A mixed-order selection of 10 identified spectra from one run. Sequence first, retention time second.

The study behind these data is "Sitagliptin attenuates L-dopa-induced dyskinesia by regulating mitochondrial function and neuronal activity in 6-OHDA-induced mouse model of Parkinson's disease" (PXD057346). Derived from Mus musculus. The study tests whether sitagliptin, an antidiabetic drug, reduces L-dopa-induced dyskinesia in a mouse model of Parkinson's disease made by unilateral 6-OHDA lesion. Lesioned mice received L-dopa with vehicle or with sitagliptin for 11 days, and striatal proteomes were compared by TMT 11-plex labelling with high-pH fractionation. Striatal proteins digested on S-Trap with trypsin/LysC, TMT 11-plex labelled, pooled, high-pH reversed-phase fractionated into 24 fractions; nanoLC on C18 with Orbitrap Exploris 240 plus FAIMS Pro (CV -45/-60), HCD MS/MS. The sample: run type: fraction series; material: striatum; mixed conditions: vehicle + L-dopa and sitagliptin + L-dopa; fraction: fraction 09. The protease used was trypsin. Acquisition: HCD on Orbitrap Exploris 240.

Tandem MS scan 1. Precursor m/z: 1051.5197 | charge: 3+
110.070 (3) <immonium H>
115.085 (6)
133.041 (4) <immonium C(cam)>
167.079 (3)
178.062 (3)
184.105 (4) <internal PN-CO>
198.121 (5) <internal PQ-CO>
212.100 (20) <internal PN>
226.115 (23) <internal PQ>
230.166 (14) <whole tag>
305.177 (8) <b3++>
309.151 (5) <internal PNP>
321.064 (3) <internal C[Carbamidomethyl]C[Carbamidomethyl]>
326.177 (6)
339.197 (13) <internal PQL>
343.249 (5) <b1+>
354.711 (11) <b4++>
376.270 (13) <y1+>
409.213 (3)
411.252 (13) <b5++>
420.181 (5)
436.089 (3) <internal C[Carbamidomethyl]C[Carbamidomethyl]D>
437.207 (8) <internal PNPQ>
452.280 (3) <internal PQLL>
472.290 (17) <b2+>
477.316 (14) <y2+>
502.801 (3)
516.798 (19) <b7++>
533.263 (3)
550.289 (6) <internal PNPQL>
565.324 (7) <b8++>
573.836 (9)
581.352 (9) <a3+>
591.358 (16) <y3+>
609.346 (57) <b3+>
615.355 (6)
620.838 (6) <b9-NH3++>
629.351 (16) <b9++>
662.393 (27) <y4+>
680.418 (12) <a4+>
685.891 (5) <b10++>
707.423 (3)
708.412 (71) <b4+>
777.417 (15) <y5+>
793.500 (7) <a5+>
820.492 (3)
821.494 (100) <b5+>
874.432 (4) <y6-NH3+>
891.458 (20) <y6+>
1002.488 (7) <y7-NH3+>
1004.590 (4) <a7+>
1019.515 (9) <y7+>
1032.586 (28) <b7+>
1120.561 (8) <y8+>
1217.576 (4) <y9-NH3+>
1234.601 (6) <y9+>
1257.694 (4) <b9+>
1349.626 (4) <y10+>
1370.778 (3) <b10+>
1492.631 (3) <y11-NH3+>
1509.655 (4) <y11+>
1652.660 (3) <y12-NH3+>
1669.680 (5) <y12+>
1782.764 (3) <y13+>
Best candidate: [TMT6plex]-LEHVLPNPQLLC[Carbamidomethyl]C[Carbamidomethyl]DNTQNDANTK[TMT6plex]
Match confidence: 0.99
Close rivals: n/a
RT (min): 73.7

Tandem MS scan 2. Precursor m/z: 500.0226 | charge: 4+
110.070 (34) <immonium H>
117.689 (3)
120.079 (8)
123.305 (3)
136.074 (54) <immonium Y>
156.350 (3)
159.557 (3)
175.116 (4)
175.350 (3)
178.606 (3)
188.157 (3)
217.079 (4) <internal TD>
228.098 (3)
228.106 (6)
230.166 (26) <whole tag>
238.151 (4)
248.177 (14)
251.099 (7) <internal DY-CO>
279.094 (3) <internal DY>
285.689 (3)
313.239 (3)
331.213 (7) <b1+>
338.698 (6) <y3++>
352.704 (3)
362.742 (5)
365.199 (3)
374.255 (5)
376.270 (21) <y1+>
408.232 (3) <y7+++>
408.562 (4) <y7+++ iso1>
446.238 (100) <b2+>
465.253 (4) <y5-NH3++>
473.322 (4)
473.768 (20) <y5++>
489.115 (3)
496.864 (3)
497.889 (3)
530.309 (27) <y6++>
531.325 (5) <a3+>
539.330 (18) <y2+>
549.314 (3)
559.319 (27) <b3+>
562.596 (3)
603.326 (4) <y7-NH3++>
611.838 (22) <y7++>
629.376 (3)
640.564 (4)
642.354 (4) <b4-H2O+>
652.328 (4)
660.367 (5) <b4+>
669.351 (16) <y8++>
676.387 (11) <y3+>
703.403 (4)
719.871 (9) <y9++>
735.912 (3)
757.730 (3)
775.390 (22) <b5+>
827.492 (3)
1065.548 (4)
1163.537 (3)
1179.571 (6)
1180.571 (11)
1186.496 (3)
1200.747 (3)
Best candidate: [TMT6plex]-TDLTDYLNRHYK[TMT6plex]
Match confidence: 0.99
Close rivals: n/a
RT (min): 54.8

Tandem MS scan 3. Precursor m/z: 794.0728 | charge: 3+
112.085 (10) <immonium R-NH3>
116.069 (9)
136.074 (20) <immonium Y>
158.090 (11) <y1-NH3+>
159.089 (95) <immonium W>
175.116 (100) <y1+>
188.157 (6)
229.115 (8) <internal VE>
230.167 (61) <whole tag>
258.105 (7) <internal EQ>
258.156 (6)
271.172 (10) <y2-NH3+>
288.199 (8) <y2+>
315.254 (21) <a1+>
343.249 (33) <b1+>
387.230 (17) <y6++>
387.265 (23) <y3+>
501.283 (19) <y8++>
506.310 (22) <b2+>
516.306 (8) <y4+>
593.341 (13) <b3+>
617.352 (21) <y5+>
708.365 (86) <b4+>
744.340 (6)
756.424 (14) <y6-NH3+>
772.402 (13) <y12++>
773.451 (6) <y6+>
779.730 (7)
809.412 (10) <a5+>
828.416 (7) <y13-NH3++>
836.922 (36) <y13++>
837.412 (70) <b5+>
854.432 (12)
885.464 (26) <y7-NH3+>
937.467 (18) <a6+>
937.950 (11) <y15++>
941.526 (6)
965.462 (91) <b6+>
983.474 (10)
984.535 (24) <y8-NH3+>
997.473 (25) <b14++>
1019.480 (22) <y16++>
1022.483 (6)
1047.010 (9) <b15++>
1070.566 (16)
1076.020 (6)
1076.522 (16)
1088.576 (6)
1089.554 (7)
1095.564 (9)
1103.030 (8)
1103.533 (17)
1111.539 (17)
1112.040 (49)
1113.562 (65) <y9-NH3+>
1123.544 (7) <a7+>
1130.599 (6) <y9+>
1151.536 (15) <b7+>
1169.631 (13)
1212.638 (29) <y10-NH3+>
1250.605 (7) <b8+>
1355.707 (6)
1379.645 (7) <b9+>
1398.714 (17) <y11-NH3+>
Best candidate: [TMT6plex]-LYSDEQWVEVERTEVLR
Match confidence: 0.99
Close rivals: n/a
RT (min): 76.9

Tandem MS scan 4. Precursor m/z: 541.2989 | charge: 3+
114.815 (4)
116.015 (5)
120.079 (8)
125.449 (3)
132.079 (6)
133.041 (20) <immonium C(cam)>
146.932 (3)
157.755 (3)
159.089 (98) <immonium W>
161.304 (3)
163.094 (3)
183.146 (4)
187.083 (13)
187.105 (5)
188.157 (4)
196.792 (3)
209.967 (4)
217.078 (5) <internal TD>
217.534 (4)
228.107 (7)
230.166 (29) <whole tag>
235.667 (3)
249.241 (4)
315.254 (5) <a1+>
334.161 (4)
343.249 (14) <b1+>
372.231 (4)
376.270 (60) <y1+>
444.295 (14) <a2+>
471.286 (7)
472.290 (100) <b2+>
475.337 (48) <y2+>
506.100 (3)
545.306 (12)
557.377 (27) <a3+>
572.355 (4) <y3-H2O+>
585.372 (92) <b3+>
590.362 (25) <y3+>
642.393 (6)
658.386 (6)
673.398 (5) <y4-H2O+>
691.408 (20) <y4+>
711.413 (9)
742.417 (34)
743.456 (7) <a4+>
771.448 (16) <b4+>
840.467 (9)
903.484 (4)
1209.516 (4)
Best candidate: [TMT6plex]-LELWC[Carbamidomethyl]TDVK[TMT6plex]
Match confidence: 0.99
Close rivals: n/a
RT (min): 83.4

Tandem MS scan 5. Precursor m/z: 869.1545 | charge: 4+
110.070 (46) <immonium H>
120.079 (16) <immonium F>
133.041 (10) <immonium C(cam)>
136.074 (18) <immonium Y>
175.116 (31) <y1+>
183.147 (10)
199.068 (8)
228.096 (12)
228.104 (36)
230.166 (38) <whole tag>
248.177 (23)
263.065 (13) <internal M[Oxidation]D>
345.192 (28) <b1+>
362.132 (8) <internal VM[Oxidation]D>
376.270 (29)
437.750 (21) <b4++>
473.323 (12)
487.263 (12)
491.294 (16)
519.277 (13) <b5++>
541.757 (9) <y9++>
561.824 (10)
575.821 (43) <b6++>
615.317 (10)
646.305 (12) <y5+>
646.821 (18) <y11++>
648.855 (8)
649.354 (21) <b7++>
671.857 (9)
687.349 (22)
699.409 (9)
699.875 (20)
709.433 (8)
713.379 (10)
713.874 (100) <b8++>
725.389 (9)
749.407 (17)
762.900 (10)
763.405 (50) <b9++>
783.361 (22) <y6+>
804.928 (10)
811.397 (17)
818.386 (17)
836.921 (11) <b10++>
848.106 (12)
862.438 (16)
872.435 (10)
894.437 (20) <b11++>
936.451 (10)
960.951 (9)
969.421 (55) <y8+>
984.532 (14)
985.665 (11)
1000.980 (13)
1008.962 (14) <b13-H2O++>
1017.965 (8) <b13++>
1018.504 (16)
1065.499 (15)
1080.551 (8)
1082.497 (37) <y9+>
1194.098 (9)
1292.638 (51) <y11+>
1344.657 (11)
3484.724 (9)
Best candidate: [TMT6plex]-DGK[TMT6plex]DYIFEVM[Oxidation]DC[Carbamidomethyl]SM[Oxidation]PLIGEHQVEDR
Match confidence: 0.99
Close rivals: n/a
RT (min): 74.5

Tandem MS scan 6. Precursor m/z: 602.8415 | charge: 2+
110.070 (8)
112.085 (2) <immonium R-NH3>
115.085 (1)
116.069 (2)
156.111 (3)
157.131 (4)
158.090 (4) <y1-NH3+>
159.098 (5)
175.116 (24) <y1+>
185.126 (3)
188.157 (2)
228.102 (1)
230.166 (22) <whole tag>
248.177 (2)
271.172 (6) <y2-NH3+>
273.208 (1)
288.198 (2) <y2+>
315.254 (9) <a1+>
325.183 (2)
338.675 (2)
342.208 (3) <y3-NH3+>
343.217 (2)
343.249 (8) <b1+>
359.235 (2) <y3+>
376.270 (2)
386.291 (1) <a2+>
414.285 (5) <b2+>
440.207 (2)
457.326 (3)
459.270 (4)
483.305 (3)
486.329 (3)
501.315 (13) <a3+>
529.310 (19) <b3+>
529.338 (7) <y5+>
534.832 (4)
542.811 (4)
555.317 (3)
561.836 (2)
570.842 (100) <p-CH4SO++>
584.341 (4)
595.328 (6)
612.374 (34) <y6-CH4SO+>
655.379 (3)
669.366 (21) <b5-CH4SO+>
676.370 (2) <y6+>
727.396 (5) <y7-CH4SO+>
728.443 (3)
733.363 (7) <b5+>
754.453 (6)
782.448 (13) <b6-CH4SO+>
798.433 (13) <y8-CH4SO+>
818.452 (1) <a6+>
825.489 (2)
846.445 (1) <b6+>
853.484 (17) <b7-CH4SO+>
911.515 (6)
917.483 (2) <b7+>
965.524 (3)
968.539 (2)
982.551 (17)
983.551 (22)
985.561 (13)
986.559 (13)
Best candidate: [TMT6plex]-LADM[Oxidation]GIAIR
Match confidence: 0.99
Close rivals: n/a
RT (min): 56.3

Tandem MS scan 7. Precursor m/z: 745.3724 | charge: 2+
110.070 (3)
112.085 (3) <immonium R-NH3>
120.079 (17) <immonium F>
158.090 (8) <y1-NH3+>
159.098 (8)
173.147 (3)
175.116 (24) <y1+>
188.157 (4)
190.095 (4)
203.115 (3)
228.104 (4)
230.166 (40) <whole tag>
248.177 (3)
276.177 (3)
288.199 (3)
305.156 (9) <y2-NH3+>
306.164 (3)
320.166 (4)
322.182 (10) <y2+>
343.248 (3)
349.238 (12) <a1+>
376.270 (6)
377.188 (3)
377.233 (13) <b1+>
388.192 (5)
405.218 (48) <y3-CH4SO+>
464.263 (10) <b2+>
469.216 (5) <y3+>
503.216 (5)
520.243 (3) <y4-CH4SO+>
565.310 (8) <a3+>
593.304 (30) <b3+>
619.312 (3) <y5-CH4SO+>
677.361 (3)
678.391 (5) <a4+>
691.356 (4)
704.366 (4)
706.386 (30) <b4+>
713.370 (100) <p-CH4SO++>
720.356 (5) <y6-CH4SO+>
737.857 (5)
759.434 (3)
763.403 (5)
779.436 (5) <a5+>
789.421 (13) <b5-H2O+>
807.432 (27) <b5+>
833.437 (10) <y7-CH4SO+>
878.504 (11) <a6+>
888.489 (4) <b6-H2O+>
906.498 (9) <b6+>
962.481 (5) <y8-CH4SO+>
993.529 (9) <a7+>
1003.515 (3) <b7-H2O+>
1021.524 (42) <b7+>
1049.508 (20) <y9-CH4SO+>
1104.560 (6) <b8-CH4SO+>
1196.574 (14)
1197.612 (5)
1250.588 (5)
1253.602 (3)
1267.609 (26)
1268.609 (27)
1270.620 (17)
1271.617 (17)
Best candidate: [TMT6plex]-FSELTVDM[Oxidation]FR
Match confidence: 0.99
Close rivals: n/a
RT (min): 75.9

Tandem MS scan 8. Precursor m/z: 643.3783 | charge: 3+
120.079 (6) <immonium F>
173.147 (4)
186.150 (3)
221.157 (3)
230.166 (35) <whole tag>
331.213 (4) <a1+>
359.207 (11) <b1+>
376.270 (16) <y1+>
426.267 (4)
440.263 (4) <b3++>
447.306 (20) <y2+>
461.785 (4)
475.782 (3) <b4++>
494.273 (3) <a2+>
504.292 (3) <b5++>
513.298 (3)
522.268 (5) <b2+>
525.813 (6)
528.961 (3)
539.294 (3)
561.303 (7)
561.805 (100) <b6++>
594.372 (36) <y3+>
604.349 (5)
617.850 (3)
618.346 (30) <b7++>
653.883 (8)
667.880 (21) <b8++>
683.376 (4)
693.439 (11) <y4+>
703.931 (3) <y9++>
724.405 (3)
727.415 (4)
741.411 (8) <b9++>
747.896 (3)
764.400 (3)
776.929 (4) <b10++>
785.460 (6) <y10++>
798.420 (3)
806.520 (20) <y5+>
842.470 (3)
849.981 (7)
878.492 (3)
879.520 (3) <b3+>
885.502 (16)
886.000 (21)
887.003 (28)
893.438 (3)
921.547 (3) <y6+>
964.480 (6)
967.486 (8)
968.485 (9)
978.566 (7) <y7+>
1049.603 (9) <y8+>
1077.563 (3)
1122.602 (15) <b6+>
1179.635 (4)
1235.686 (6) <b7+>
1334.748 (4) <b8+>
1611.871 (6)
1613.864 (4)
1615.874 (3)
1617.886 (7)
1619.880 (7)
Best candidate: [TMT6plex]-EYK[TMT6plex]AGDLVFAK[TMT6plex]
Match confidence: 0.99
Close rivals: n/a
RT (min): 62.1

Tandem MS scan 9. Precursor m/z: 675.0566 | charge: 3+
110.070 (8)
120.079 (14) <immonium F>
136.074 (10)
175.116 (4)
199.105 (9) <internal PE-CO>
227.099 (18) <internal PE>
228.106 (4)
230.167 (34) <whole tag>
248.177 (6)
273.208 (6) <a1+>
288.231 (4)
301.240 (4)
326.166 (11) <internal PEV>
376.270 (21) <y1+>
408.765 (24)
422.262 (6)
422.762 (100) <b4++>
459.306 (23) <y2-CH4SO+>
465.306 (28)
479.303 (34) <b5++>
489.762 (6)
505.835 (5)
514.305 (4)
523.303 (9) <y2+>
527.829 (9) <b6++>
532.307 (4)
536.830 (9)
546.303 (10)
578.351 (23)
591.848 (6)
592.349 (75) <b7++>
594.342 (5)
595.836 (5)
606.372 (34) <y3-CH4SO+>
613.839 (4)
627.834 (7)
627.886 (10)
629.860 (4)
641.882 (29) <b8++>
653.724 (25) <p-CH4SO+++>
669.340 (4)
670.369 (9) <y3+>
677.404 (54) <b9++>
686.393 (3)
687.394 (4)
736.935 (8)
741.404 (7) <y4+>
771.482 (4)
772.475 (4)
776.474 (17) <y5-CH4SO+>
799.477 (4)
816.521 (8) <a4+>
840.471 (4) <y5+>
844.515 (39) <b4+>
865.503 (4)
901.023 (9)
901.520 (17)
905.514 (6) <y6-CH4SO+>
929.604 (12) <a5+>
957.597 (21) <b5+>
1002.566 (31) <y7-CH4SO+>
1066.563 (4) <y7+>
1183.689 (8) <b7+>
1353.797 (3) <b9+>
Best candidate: [TMT6plex]-AK[TMT6plex]GEIPEVAFM[Oxidation]K[TMT6plex]
Match confidence: 0.99
Close rivals: n/a
RT (min): 60.4

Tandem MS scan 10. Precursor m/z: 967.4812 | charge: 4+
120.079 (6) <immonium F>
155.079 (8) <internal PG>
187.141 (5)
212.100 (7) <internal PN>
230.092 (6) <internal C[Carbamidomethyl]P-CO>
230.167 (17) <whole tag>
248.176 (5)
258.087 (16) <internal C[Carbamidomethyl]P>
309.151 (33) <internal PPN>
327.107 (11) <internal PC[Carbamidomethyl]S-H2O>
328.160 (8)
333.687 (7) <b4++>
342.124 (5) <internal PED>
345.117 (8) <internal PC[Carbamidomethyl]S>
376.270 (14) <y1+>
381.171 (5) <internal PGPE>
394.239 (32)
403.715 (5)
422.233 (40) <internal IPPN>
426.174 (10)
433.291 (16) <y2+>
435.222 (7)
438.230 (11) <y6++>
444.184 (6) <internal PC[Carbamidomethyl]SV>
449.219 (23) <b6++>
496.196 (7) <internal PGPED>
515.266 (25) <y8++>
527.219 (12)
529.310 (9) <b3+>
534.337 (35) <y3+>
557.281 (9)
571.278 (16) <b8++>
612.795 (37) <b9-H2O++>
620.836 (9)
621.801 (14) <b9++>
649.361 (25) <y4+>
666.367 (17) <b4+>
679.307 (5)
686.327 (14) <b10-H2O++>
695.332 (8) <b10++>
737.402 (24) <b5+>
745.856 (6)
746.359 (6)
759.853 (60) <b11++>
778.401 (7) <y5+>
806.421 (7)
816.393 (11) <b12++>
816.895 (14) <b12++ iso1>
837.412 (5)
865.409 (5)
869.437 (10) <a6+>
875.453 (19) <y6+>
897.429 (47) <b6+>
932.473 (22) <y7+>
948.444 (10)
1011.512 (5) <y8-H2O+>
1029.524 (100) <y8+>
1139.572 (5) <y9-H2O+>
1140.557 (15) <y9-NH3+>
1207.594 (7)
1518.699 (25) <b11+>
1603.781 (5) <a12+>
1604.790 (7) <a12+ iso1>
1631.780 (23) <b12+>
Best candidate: [TMT6plex]-LGEHAC[Carbamidomethyl]PFTFEIPPNLPC[Carbamidomethyl]SVTLQPGPEDTGK[TMT6plex]
Match confidence: 0.99
Close rivals: n/a
RT (min): 102.5